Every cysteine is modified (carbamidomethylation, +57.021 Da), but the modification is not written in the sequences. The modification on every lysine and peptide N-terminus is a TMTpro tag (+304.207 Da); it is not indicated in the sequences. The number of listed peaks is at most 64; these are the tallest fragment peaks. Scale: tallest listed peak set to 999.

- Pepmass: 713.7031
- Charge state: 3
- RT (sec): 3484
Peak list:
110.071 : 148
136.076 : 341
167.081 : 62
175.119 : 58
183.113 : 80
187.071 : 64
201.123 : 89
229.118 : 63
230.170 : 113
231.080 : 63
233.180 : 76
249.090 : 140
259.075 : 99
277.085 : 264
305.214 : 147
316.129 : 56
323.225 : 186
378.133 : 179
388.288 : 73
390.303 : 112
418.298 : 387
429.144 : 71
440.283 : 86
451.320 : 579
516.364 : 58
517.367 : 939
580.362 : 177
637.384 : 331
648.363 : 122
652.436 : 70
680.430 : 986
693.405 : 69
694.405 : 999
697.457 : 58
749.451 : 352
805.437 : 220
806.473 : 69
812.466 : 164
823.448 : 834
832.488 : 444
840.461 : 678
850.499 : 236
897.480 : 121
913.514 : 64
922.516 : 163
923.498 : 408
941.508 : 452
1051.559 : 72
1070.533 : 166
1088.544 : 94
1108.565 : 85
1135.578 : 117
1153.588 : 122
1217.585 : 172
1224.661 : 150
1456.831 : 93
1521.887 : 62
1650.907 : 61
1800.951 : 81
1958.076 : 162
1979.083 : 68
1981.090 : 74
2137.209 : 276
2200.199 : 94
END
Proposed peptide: IVYCTM[Oxidation]EVEGGEK
Probability correct: 0.99
Modifications: oxidation on M6; Formula: C80[13C]14H153N17[15N]4O30S2; Intensity explained: 71%; Bonds covered: 12 of 12; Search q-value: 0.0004; Residues whose order the peaks leave open: none
Fragment assignments:
694.405 → y4
680.430 → b3
517.367 → b2
823.448 → y5
840.461 → b4
451.320 → y1
941.508 → b5
923.498 → b5-H2O
418.298 → b1
136.076 → imm Y
637.384 → y3
277.085 → int. M[Oxidation]E
805.437 → y5-H2O
378.133 → int. TM[Oxidation]E
580.362 → y2
1217.585 → b7
1070.533 → b6-H2O
812.466 → a4
922.516 → y6
305.214 → whole tag
249.090 → int. TM[Oxidation]
1153.588 → b7-CH4SO
390.303 → a1
259.075 → int. M[Oxidation]E-H2O
1088.544 → b6
201.123 → int. EV-CO
1051.559 → y7
652.436 → a3
187.071 → int. EG
913.514 → a5
229.118 → int. EV
231.080 → int. TM[Oxidation]-H2O

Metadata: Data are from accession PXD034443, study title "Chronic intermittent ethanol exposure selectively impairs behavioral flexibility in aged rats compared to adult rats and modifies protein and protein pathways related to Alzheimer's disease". The sample originates from Rattus norvegicus. Proteolysis: trypsin. Spectra were acquired on Q Exactive HF.